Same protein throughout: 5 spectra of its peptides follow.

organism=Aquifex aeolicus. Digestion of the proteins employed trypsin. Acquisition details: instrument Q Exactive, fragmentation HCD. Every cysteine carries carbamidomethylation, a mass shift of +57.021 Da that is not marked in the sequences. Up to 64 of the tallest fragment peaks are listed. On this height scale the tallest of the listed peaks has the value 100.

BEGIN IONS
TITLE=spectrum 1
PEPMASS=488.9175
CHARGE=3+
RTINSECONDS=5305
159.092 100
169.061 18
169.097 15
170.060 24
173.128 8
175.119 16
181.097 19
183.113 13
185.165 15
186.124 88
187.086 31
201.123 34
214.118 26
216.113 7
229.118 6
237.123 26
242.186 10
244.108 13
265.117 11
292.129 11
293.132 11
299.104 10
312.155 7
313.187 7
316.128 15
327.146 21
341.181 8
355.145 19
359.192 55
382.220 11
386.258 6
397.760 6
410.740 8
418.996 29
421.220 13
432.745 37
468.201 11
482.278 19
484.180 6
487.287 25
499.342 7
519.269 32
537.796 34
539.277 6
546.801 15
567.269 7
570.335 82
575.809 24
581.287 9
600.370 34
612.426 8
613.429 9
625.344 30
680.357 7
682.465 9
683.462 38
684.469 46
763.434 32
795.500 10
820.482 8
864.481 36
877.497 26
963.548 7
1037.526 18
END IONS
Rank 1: EGWEVTYLKPDK, probability 0.99
Peaks accounted for:
159.092  immonium W
359.192  y3
432.745  y7(2+)
864.481  y7
537.796  y9-H2O(2+)
600.370  y5
763.434  y6
487.287  y4
482.278  y8(2+)
169.061  b2-H2O
546.801  y9(2+)
382.220  y6(2+)
341.181  y3-H2O
963.548  y8
484.180  b4-H2O
Probably co-isolated: NVVLCGHLPNLAR (3+), giving y1 175.119, b2 214.118, b3 313.187, y5 570.335, y7 820.482, y8 877.497, y9 1037.526

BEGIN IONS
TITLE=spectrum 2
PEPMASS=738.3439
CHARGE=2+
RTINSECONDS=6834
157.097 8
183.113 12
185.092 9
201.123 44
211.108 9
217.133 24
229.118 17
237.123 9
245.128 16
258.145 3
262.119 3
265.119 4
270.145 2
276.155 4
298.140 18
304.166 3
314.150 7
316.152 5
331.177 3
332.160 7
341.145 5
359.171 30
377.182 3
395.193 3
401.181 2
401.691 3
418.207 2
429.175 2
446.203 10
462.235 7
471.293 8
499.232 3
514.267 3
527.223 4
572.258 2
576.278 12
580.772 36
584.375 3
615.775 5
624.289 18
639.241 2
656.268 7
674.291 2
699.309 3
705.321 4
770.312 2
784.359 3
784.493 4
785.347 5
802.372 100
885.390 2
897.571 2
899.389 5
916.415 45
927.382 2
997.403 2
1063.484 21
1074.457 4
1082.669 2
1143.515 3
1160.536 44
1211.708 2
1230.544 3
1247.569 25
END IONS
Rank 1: EVSPFNPENWEK, probability 0.99
Peaks accounted for:
802.372  y6
916.415  y7
201.123  a2
1160.536  y9
580.772  y9(2+)
359.171  int. PFN
1247.569  y10
217.133  int. PF-CO
1063.484  y8
298.140  b3-H2O
624.289  y10(2+)
229.118  b2
245.128  int. PF
576.278  y4
446.203  int. SPFN
185.092  int. SP
211.108  b2-H2O
157.097  int. SP-CO
462.235  y3
332.160  int. SPF
656.268  int. PENWE
314.150  int. SPF-H2O
785.347  y6-NH3
899.389  y7-NH3
615.775  y10-NH3(2+)
341.145  int. NPE
316.152  b3
276.155  y2
705.321  y5
527.223  int. PENW
1143.515  y9-NH3
258.145  y2-H2O
395.193  b4-H2O
262.119  int. FN
699.309  int. PFNPEN
784.359  y6-H2O
401.691  y6(2+)
1230.544  y10-NH3
572.258  y9-NH3(2+)

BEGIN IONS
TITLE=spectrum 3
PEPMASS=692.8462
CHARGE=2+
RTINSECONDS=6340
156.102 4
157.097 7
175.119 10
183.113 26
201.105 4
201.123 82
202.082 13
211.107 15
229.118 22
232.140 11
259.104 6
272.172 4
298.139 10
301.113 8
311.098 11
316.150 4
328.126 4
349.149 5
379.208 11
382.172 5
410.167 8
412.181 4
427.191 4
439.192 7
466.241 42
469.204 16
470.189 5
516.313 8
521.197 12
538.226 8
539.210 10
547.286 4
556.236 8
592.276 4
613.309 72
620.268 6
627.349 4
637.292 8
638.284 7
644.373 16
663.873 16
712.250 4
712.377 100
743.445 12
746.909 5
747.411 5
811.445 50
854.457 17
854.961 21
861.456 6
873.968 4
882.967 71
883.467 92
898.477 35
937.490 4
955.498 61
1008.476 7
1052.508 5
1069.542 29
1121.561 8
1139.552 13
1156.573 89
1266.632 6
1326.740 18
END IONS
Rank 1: EVSNGSVVFSFGR, probability 0.99
Peaks accounted for:
712.377  y6
1156.573  y11
201.123  a2
613.309  y5
955.498  y9
811.445  y7
466.241  y4
898.477  y8
1069.542  y10
229.118  b2
469.204  b5-H2O
211.107  b2-H2O
202.082  int. SN
1139.552  y11-NH3
379.208  y3
232.140  y2
298.139  b3-H2O
175.119  y1
556.236  b6-H2O
259.104  int. SNG
1052.508  y10-NH3
470.189  b5-NH3
316.150  b3
412.181  b4-H2O
937.490  y9-H2O

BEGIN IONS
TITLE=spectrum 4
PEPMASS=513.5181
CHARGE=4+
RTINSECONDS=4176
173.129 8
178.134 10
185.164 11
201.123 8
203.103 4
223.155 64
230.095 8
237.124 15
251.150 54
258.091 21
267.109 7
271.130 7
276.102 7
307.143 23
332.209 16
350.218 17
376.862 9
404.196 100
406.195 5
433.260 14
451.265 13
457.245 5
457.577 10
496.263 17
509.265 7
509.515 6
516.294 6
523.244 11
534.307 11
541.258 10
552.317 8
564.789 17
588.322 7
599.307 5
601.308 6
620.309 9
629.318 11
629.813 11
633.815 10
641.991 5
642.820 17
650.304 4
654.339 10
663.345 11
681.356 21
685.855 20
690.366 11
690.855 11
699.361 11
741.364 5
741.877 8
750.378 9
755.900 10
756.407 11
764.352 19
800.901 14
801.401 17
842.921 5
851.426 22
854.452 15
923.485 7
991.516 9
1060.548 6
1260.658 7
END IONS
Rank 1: HIVTTEIEHHSILHPCK, probability 0.99
Peaks accounted for:
404.196  y3
223.155  a2
251.150  b2
307.143  y2
851.426  y14(2+)
681.356  b6
258.091  int. PC
685.855  y11(2+)
642.820  b11(2+)
350.218  b3
801.401  y13(2+) M+1
564.789  y9(2+)
496.263  y8(2+)
332.209  b3-H2O
854.452  y7
800.901  y13(2+)
433.260  b4-H2O
451.265  b4
534.307  b5-H2O
699.361  b12(2+)
629.813  y10(2+) M+1
663.345  b6-H2O
756.407  b13(2+) M+1
690.366  b12-H2O(2+)
523.244  y4-H2O
629.318  y10(2+)
755.900  b13(2+)
633.815  b11-H2O(2+)
541.258  y4
457.577  y11(3+)
654.339  y5
991.516  y8
750.378  y12(2+)
620.309  y10-H2O(2+)
376.862  y9(3+)
201.123  int. VT
552.317  b5
230.095  int. PC-CO
173.129  int. VT-CO
267.109  int. EH
271.130  y4(2+)
923.485  b8
509.265  p-NH3(4+)
509.515  p-NH3(4+) M+1
1060.548  b9
599.307  b10(2+)
842.921  y14-NH3(2+)
741.364  y12-H2O(2+)
203.103  int. TT

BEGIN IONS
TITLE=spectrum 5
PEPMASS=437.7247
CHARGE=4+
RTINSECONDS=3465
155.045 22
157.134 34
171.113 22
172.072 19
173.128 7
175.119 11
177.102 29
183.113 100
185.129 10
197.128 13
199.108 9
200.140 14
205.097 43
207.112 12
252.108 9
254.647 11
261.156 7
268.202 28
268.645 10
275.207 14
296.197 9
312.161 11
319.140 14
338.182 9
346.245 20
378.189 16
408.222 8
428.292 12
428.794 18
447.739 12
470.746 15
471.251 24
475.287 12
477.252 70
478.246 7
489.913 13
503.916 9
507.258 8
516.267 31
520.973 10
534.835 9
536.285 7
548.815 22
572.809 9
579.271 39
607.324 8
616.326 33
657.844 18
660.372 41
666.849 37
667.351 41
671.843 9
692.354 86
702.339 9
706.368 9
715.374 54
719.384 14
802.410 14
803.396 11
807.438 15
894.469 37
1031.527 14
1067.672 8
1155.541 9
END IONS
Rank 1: FGNPTSLHSFGQEAKK, probability 0.99
Peaks accounted for:
477.252  y13(3+)
715.374  y13(2+)
205.097  b2
660.372  y6
667.351  y12(2+) M+1
666.849  y12(2+)
894.469  y8
616.326  y11(2+)
516.267  y9(2+)
177.102  a2
171.113  int. PT-CO
346.245  y3
172.072  int. GN
657.844  y12-H2O(2+)
807.438  y7
275.207  y2
319.140  b3
200.140  int. AK
1031.527  y9
475.287  y4
447.739  y8(2+)
572.809  y10(2+)
706.368  y13-H2O(2+)
338.182  int. SLH
199.108  int. PT
607.324  y11-H2O(2+)
507.258  y9-H2O(2+)
536.285  int. PTSLH

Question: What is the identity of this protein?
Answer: cysteine desulfurase (nifS2, O66947).

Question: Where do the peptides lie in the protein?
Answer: FGNPTSLHSFGQEAKK (37-52), HIVTTEIEHHSILHPCK (100-116), EGWEVTYLKPDK (121-132), EVSNGSVVFSFGR (354-366), EVSPFNPENWEK (389-400).

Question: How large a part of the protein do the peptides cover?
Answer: Together they cover 70 out of 406 residues (17%).